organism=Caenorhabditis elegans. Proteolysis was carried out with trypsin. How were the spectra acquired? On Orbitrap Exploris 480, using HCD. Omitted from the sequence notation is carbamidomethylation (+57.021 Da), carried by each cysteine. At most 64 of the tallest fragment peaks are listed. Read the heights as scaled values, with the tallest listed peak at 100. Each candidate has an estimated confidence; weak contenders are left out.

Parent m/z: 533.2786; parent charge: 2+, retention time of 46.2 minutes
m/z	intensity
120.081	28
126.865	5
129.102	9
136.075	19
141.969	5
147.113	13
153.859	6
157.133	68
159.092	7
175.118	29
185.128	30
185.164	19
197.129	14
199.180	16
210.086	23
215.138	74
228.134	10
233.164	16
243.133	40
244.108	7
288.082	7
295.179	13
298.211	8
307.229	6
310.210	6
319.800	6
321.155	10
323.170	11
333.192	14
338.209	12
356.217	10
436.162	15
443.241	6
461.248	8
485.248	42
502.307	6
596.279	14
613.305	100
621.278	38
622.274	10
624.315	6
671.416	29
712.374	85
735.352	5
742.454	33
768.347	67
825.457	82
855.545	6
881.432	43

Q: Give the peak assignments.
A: y(1) (147.113), y(2) (333.192), y(3) (461.248), y(4) (621.278), y(5) (768.347), y(6) (881.432), b(2) (185.128), b(3) (298.211), y(1)-H2O (129.102), y(3)-H2O (443.241), a(2) (157.133), int. FCQ (436.162), imm. F (120.081), imm. W (159.092)

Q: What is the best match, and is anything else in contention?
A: ALIFCQWK, very strong, 99%

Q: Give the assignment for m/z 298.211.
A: The ion b(3) gives the peak at m/z 298.211; it corresponds to the first 3 residues (ALI), charge 1+.

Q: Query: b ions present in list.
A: b2 and b3.

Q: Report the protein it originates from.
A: BTAF (TBP-associated factor) homolog (btf-1, G5EF07), residues 1443 to 1450.